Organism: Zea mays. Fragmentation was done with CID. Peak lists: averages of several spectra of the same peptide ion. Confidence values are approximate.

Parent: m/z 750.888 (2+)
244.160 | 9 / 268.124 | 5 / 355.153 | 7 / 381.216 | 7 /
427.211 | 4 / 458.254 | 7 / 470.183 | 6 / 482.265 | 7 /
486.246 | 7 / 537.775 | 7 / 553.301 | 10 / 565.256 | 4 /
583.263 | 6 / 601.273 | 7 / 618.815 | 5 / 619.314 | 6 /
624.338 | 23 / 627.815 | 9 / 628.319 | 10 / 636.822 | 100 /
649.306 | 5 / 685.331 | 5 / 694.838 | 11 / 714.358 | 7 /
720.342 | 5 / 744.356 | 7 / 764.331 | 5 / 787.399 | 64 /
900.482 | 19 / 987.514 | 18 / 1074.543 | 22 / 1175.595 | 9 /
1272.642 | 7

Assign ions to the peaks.
244.160,y2 +PK
381.216,y3 +H
482.265,y4 +T
553.301,y5 +A
624.338,y6 +A
787.399,y7 +Y
900.482,y8 +I
987.514,y9 +S
1074.543,y10 +S
537.775,y10^2
1175.595,y11 +T
1272.642,y12 +P
636.822,y12^2
427.211,b4
601.273,b6 +SS
714.358,b7 +I
627.815,y12-H2O^2
685.331,y13-H2O^2
583.263,b6-H2O
486.246,internal-PTSSI
649.306,internal-PTSSIY
628.319,y12-H2O^2 iso1

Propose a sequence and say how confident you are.
- IDPTSSIYAATHPK, high

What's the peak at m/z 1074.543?
mz=1074.543; ion=y10; description=the last 10 residues (SSIYAATHPK), charge 1+

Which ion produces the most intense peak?
The signal at m/z 636.822 corresponds to y12^2, namely the last 12 residues (PTSSIYAATHPK), charge 2+.